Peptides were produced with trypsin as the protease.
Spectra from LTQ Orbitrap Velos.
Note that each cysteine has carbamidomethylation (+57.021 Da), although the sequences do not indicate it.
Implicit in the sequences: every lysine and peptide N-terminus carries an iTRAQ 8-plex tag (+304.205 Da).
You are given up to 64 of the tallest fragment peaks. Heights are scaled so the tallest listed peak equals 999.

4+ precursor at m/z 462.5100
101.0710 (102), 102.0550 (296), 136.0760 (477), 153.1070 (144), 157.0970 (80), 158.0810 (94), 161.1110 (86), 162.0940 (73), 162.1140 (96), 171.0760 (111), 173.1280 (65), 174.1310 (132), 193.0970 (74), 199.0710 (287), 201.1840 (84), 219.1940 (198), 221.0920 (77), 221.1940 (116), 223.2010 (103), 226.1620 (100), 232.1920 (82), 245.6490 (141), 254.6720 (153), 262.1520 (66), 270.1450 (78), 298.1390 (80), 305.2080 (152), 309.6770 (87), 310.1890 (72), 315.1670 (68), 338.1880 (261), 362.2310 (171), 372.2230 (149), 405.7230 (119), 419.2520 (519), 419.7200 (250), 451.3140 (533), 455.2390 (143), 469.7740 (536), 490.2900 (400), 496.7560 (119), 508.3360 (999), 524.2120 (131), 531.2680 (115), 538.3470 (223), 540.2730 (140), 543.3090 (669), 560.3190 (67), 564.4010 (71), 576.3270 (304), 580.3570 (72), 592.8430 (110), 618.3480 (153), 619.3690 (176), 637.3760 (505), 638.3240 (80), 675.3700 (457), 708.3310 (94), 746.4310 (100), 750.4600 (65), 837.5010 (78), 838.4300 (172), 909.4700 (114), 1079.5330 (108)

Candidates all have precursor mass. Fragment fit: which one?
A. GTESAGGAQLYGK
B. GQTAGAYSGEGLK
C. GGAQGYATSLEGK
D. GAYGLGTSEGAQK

Result: C, GGAQGYATSLEGK.

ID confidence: 99%
Fragment assignments:
mz,ion
101.0710,immonium Q
102.0550,immonium E
136.0760,immonium Y
193.0970,internal-GY-CO
221.0920,internal-GY
226.1620,y1^2+
254.6720,y2^2+
310.1890,y3-H2O^2+
362.2310,b1
419.2520,b2
451.3140,y1
469.7740,y6^2+
490.2900,b3
508.3360,y2
618.3480,b4
619.3690,y3-H2O
637.3760,y3
675.3700,b5
750.4600,y4
837.5010,y5
838.4300,b6
909.4700,b7
1079.5330,b9-H2O